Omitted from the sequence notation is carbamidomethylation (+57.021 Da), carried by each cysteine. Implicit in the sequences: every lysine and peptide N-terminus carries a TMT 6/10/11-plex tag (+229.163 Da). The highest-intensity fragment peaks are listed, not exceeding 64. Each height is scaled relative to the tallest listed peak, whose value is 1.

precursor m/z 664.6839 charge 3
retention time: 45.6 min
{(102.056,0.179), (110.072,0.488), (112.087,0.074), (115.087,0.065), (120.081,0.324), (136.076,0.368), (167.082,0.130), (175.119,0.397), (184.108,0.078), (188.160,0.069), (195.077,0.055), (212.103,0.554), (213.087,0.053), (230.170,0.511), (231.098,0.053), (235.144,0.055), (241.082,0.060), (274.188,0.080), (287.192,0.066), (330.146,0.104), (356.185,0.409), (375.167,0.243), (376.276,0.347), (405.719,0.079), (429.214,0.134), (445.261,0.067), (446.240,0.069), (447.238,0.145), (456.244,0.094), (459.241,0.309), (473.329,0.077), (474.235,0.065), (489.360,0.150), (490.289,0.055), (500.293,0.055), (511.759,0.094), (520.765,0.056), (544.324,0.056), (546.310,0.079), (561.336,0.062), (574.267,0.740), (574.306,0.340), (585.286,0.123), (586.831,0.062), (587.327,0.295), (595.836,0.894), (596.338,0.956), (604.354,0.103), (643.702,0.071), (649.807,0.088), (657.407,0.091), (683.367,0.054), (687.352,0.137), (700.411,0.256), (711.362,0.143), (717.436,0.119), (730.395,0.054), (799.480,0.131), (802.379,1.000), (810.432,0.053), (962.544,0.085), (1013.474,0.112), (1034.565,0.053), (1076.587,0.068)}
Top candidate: GGDDLDPNYVLSSRVR
Estimated confidence: 99%
Elemental formula: C82[13C]4H139N24[15N]O29
Calculated mass: 1991.0275 Da
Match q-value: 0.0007
Residues the ladder does not order: G2-D3, P7-N8, Y9-V10, S12-R14
Annotated peaks: 175.119 -> y1 +R, 274.188 -> y2 +V, 604.354 -> y5 +SSR, 717.436 -> y6 +L, 490.289 -> y8++ +YV, 595.836 -> y10++ +PN, 287.192 -> b1 +G, 459.241 -> b3 +GD, 574.267 -> b4 +D, 687.352 -> b5 +L, 802.379 -> b6 +D, 1013.474 -> b8 +PN, 500.293 -> y4-NH3, 587.327 -> y5-NH3, 700.411 -> y6-NH3, 799.480 -> y7-NH3, 962.544 -> y8-NH3, 1076.587 -> y9-NH3, 586.831 -> y10-H2O++, 184.108 -> internal PN-CO, 212.103 -> internal PN, 213.087 -> internal DP, 375.167 -> internal PNY, 474.235 -> internal PNYV, 112.087 -> immonium R-NH3, 136.076 -> immonium Y, 230.170 -> intact tag, 596.338 -> y10++ iso1

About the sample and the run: The sample was sourced from Mus musculus. Recorded for this sample: strain: C57BL/6 background; material: tibialis anterior muscle; health: mixed: healthy and Duchenne muscular dystrophy models; multiplexed genotypes: wild type, mdx, mdx52 (3 mice each); fraction: IEF fraction 39. The sample was digested using trypsin. Instrument: Q Exactive; fragmentation: HCD.